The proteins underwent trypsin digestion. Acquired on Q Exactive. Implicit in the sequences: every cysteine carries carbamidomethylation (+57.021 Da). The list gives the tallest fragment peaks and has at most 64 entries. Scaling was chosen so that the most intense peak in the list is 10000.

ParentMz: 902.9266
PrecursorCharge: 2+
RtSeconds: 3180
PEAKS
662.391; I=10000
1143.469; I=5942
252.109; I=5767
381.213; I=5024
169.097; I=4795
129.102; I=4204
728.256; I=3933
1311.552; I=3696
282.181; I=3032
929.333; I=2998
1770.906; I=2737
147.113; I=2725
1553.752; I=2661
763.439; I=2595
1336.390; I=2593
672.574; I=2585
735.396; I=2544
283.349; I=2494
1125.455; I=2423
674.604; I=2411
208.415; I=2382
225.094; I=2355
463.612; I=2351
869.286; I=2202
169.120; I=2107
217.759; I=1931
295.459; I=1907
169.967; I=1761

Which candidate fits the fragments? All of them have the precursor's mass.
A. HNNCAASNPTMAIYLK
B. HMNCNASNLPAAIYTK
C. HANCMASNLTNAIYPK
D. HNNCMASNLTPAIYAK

Answer: D

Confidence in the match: very high
Fragment ions:
662.39 → y6
1143.47 → b10
252.11 → b2
381.21 → y3
169.10 → internal PA
129.10 → y1-H2O
728.26 → b6
1311.55 → b12
282.18 → internal PAI
929.33 → b8
147.11 → y1
1553.75 → y14
763.44 → y7
1125.46 → b10-H2O